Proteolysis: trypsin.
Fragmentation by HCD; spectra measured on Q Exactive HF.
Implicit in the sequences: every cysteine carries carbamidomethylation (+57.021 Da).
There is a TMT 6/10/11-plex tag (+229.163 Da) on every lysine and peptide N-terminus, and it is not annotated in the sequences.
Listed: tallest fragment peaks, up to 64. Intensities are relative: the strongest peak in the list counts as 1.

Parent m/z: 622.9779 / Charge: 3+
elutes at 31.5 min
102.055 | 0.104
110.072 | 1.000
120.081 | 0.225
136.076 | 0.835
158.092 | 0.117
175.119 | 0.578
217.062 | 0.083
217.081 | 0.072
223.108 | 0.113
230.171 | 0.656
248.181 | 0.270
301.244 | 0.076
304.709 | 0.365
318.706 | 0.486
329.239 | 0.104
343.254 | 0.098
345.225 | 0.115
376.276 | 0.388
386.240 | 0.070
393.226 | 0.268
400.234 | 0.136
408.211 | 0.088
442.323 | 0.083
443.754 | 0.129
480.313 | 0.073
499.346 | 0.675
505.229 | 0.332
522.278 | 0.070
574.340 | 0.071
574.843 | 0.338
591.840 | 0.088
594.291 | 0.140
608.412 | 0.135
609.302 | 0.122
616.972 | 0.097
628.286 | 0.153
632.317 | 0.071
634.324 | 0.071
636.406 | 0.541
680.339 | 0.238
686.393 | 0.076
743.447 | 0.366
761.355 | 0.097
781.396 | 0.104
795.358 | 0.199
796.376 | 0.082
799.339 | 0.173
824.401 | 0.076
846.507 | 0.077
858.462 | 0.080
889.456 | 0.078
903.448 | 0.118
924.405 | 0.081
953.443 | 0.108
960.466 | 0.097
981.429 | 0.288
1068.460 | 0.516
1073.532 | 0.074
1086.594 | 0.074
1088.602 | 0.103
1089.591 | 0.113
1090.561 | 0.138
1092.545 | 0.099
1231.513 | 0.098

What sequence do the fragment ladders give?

The precursor appears at m/z 622.9779 with charge 3+; its neutral mass is 1865.912 Da.

y ions, from the C-terminus, starting at water plus a proton (19.018):
y1 175.119: +156.101 = R
y3 393.226: +218.107 = tentatively A + F, order unknown
y5 609.302: +216.076 = tentatively D + T, or E + S, order unknown
y6 680.339: +71.037 = A
y7 795.358: +115.019 = D
y8 924.405: +129.047 = E
y9 981.429: +57.024 = G
y10 1068.460: +87.031 = S
y11 1231.513: +163.053 = Y
MH+ minus the last y ion: 635.41 = a stretch that the mass alone does not identify

Series: b; read from: N-terminus; start: a proton (1.007):
b1 329.239: +328.232 = V with the terminal +229.16
b2 442.323: +113.084 = L/I
b3 499.346: +57.023 = G
b4 636.406: +137.060 = H

These singly charged ions give only part of the sequence: VLGHYSGEDA(216.076 Da)(218.107 Da)R. Read L as L or I.

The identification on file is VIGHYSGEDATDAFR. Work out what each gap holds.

216.076 Da is TD, whose residues add up to 216.075.
218.107 Da is AF, whose residues add up to 218.106.
The peptide's calculated mass is 1865.911 Da.

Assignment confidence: 99%
Annotation: 110.07 = imm. H | 136.08 = imm. Y | 499.35 = b_3 | 230.17 = whole tag | 175.12 = y_1 | 636.41 = b_4 | 1068.46 = y_10 | 318.71 = b_4++ | 981.43 = y_9 | 393.23 = y_3 | 680.34 = y_6 | 120.08 = imm. F | 795.36 = y_7 | 594.29 = b_9++ | 400.23 = b_5++ | 608.41 = a_4 | 443.75 = b_6++ | 609.30 = y_5 | 158.09 = y_1-NH3 | 329.24 = b_1 | 102.06 = imm. E | 1231.51 = y_11 | 616.97 = p-H2O+++ | 442.32 = b_2 | 924.41 = y_8 | 301.24 = a_1 | 217.08 = internal TD